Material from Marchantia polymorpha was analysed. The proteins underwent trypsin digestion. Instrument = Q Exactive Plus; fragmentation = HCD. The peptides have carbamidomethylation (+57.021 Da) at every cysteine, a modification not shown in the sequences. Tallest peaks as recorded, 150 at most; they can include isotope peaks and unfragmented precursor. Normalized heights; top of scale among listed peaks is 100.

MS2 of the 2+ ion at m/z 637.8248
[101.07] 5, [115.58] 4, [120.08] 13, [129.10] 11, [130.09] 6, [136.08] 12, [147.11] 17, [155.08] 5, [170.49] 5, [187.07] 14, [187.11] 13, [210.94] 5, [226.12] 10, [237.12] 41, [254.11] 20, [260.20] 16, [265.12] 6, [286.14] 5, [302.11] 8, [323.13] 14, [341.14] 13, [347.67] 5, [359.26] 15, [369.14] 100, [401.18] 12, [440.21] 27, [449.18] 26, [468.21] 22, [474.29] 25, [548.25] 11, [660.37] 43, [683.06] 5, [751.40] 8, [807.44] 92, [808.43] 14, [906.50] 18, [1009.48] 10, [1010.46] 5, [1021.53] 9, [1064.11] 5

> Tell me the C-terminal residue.
Residue: lysine (K).

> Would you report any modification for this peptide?
Yes. To be listed: cyclisation to pyroglutamate on the N-terminus.

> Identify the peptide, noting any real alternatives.
(-17.03)-QAADVFWDVLK
Probability correct: 99%

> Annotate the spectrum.
- 147.11: y1
- 260.20: y2
- 359.26: y3
- 474.29: y4
- 660.37: y5
- 807.44: y6
- 906.50: y7
- 1021.53: y8
- 254.11: b3
- 369.14: b4
- 468.21: b5
- 129.10: y1-H2O
- 130.09: y1-NH3
- 155.08: a2
- 226.12: a3
- 341.14: a4
- 440.21: a5
- 187.07: internal-AD
- 286.14: internal-ADV
- 302.11: internal-WD
- 401.18: internal-WDV
- 449.18: internal-FWD
- 548.25: internal-DVFW
- 101.07: imm Q
- 120.08: imm F
- 808.43: y6 iso1

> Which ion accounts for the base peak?
m/z 369.14 represents b4, namely the first 4 residues (QAAD), charge 1+.

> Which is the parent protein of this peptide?
SGNH hydrolase-type esterase domain-containing protein (Mp_4g04130, A0AAF6B664), residues 360 to 370; the same sequence is also encoded elsewhere (other genes: 1).